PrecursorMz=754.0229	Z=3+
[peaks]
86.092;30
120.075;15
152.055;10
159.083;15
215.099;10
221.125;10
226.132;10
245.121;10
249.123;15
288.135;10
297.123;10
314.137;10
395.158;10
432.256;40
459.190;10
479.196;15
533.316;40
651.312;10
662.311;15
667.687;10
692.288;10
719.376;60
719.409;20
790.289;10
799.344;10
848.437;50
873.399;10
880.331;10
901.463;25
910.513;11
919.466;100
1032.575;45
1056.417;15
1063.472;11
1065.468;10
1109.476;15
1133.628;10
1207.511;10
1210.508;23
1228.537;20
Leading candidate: FTTFDDVDDATIAEWTGLSR 90%
Modified residues: none
Calculated monoisotopic mass: 2259.0332 Da
Mass error: +6.1 ppm
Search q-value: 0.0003
Protein match: Mannosyl-3-phosphoglycerate phosphatase (yedP, Q8XB99)
Location: 115-134
Precursor neutral mass: 2259.047 Da
Residues whose order the peaks leave open: F1-T2, T3-D9, A10-I12, W15-T16, G17-R20
Peak identities: 919.466 (y8) | 719.376 (y6) | 848.437 (y7) | 432.256 (y4) | 901.463 (y8-H2O) | 1210.508 (b11-H2O) | 249.123 (b2) | 1056.417 (b9) | 221.125 (a2) | 245.121 (y2-NH3) | 288.135 (internal WT) | 873.399 (y16-H2O++)

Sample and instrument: This one is from Escherichia coli. The sample: extract: phosphopeptide enrichment. The digestion used trypsin. The measurements were made on TripleTOF 5600.